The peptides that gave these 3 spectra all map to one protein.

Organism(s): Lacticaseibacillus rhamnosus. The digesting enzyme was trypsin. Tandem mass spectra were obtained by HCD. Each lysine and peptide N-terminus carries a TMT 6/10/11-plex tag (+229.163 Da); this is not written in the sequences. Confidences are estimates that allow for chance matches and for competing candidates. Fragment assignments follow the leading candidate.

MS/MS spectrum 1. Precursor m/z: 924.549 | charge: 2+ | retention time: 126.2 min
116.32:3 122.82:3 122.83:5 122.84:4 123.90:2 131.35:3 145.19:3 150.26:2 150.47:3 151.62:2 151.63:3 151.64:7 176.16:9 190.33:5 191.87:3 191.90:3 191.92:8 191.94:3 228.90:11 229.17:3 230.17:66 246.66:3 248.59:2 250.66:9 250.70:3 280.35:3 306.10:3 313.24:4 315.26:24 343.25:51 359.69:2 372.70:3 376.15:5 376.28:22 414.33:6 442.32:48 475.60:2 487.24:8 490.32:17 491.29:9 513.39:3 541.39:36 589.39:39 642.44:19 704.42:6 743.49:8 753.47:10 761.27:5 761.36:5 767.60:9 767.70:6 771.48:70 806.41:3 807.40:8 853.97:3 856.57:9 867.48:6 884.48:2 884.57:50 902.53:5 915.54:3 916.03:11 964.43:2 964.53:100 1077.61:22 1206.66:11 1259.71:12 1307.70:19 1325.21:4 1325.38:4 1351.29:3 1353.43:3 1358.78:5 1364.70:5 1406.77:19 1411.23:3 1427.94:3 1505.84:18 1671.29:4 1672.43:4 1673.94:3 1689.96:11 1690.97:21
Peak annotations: 230.17 is whole tag | 315.26 is a1 | 343.25 is b1 | 376.15 is int PYD | 376.28 is y1 | 414.33 is a2 | 442.32 is b2 | 490.32 is y2 | 513.39 is a3 | 541.39 is b3 | 589.39 is y3 | 642.44 is b4 | 704.42 is y4 | 743.49 is a5 | 753.47 is b5-H2O | 771.48 is b5 | 856.57 is a6 | 867.48 is y5 | 884.57 is b6 | 915.54 is precursor-H2O²⁺ | 916.03 is precursor-NH3²⁺ | 964.53 is y6 | 1077.61 is y7 | 1206.66 is y8 | 1259.71 is b9 | 1307.70 is y9 | 1358.78 is b10 | 1406.77 is y10 | 1505.84 is y11
Possible sequences:
- IVVTEIPYDVNK (99%)

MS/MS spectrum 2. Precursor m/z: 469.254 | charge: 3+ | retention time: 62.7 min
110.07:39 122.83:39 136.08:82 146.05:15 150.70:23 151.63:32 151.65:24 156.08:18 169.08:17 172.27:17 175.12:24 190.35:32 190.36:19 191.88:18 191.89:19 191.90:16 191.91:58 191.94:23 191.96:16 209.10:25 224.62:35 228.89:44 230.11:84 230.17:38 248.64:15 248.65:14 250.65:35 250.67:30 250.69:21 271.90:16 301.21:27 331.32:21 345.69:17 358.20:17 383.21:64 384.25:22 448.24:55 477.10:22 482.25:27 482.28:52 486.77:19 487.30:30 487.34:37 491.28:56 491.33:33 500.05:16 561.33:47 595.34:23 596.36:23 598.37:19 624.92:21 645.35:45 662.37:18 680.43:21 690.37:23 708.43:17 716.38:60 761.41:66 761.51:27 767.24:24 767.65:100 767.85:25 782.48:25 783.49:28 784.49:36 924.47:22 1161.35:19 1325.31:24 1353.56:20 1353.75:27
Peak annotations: 110.07 is imm(H) | 136.08 is imm(Y) | 175.12 is y1 | 230.17 is whole tag | 301.21 is b1 | 383.21 is y3 | 384.25 is b2-CH4SO | 448.24 is b2 | 482.28 is y4 | 561.33 is b3 | 645.35 is y5 | 662.37 is a4 | 690.37 is b4 | 716.38 is y6 | 761.41 is b5 | 924.47 is b6
Possible sequences:
- AM[Oxidation]LEAYVAHR (99%)

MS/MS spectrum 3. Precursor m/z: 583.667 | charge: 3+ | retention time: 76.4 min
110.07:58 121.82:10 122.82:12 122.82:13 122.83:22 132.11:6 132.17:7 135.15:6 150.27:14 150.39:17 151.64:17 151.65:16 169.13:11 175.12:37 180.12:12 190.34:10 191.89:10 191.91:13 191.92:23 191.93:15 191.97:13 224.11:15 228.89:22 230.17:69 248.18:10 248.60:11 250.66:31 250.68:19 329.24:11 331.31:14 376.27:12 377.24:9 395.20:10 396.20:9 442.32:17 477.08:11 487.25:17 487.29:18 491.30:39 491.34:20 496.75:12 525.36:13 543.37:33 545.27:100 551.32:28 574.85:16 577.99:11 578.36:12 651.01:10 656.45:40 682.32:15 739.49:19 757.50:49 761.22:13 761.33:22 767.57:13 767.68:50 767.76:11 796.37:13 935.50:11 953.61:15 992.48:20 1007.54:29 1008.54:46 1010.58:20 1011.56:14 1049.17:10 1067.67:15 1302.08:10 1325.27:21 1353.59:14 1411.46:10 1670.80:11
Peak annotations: 110.07 is imm(H) | 175.12 is y1 | 230.17 is whole tag | 329.24 is b1 | 442.32 is b2 | 496.75 is y9²⁺ | 525.36 is b3-H2O | 543.37 is b3 | 545.27 is y5 | 577.99 is precursor-NH3³⁺ | 656.45 is b4 | 682.32 is y6 | 739.49 is b5-H2O | 757.50 is b5 | 796.37 is y7 | 953.61 is b7 | 992.48 is y9 | 1067.67 is b8
Possible sequences:
- VITLTPVNHPTGDR (99%)

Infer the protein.
DNA topoisomerase 4 subunit A (parC, A0A5P5ZBG5).

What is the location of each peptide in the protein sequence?
IVVTEIPYDVNK (255-266), AMLEAYVAHR (345-354), VITLTPVNHPTGDR (771-784).

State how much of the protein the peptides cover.
4%, that is 36 of 813 residues.